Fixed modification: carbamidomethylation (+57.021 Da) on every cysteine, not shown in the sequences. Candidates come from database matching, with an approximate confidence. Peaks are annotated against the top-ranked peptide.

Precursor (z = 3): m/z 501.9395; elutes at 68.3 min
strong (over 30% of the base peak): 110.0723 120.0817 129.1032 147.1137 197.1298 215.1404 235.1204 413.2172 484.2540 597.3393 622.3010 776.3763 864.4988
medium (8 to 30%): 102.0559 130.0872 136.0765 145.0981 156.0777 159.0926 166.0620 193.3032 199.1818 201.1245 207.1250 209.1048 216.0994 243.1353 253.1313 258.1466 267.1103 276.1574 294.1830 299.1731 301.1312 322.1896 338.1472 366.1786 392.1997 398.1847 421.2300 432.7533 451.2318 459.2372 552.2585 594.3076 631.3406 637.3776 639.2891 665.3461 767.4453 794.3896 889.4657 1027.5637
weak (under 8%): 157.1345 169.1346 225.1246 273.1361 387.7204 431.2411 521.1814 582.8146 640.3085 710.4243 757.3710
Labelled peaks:
a1	102.0559
imm(H)	110.0723
y1-18	129.1032
y1-17	130.0872
imm(Y)	136.0765
y1	147.1137
PH-28 internal	207.1250
AH internal	209.1048
a2	215.1404
b2-18	225.1246
PH internal	235.1204
b2	243.1353
y2-18	258.1466
HQ[+0.9840] internal	267.1103
HY-28 internal	273.1361
y2	276.1574
y5^2	299.1731
HY internal	301.1312
LAH internal	322.1896
AHQ[+0.9840] internal	338.1472
PHY internal	398.1847
y3	413.2172
y11^3	421.2300
y8^2	432.7533
LAHQ[+0.9840] internal	451.2318
b4-18	459.2372
y4	484.2540
PHYPG internal	552.2585
y10^2	582.8146
y5	597.3393
b5-18	622.3010
y11^2	631.3406
b5	640.3085
PHYPGL internal	665.3461
y6	710.4243
y7	767.4453
b7-18	776.3763
b7	794.3896
y8	864.4988
b8-18	889.4657
y9	1027.5637
First choice: ELPHYPGLLAHQ[+0.9840]K
Chance of being right: 99%
Close rivals: none in contention
Elemental formula: C70H106N18O19
Precursor error: +5.6 ppm
Explained intensity: 75%
Bonds covered: 11 of 12
Protein match: Mucin-7 (MUC7, Q8TAX7)
Observed mass: 1502.797 Da

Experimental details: organism=Homo sapiens. Conditions of this sample: material: saliva; clinical group: healthy; fraction: 5. Fragmentation type: HCD.